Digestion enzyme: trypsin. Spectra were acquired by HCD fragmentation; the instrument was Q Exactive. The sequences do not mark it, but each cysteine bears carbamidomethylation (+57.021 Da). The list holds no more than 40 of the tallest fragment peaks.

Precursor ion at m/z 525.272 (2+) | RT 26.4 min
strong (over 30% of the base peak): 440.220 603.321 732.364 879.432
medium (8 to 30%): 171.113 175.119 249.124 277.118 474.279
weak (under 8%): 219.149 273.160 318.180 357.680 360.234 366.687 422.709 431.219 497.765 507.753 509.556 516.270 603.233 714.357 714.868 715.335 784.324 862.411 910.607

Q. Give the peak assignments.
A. 175.12 is y1 +R | 360.23 is y3 +GK | 474.28 is y4 +N | 603.32 is y5 +E | 732.36 is y6 +E | 366.69 is y6^2+ | 879.43 is y7 +F | 440.22 is y7^2+ | 171.11 is b2 +GI | 318.18 is b3 +F | 714.36 is y6-18 | 715.34 is y6-17 | 357.68 is y6-18^2+ | 862.41 is y7-17 | 431.22 is y7-18^2+ | 516.27 is precursor-18^2+ | 249.12 is int FE-28 | 277.12 is int FE

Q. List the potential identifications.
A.
1. GIFEENGKR 99%

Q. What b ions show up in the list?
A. b2 and b3.